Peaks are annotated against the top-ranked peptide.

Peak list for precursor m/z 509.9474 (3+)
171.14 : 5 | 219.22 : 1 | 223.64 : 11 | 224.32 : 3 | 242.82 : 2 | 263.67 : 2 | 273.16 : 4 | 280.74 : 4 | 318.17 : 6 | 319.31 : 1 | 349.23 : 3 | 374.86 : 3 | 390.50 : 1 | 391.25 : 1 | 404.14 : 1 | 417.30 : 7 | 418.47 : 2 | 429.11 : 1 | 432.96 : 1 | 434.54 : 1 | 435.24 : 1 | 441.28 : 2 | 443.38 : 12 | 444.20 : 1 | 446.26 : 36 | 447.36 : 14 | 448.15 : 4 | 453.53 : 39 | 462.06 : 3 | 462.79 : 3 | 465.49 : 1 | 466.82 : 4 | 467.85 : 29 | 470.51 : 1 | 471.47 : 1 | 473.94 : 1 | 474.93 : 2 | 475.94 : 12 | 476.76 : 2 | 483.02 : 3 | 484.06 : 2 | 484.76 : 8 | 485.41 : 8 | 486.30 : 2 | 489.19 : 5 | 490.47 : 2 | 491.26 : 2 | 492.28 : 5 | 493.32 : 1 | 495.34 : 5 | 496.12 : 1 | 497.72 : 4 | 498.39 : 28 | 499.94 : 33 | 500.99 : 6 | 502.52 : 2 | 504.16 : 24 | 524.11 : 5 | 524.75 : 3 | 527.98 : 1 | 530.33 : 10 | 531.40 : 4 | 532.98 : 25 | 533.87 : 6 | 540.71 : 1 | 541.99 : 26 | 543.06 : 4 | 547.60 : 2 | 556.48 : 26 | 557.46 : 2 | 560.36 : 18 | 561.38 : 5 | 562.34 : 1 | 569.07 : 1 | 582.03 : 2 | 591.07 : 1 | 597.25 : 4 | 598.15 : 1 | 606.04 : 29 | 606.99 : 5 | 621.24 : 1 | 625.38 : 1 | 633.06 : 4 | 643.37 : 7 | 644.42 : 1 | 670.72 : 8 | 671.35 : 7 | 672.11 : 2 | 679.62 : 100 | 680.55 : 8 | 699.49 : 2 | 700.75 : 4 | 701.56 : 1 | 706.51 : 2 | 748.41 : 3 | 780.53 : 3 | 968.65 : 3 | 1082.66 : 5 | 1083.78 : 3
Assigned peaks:
349.23: y3 +SSR
446.26: y4 +P
223.64: y4(2+)
560.36: y5 +N
280.74: y5(2+)
748.41: y7 +TS
374.86: y7(2+)
443.38: y8(2+) +H
499.94: y9(2+) +L
556.48: y10(2+) +L
606.04: y11(2+) +V
679.62: y12(2+) +F
453.53: y12(3+)
171.14: b2 +GL
318.17: b3 +F
417.30: b4 +V
530.33: b5 +L
643.37: b6 +L
780.53: b7 +H
441.28: b8(2+) +T
968.65: b9 +S
484.76: b9(2+)
1082.66: b10 +N
541.99: b10(2+)
475.94: b9-18(2+)
532.98: b10-18(2+)
504.16: p-18(3+)
418.47: b4 isotope
447.36: y4 isotope
531.40: b5 isotope
561.38: y5 isotope
644.42: b6 isotope
1083.78: b10 isotope
ID: GLFVLLHTSNPSSR
Confidence: very high
Runners-up: none
PTMs: none | Theoretical neutral mass: 1526.8205 Da | Precursor mass error: -0.1 ppm | Explained intensity: 68% | From protein: Orotidine 5'-phosphate decarboxylase (pyrF, A0AAC9QSU6) | Observed mass: 1526.820 Da | Order not shown by the fragments: G1-L2, S12-R14

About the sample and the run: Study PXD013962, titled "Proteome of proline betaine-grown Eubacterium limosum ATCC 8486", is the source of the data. The origin of the sample is Eubacterium limosum. Conditions of this sample: strain: ATCC 8486; material: cells; medium: defined medium with 50 mM proline betaine; treatment: growth substrate proline betaine. Proteolytic enzyme: trypsin. MS used: Orbitrap Fusion. Fragments were measured at unit resolution, so match them within 0.5 m/z.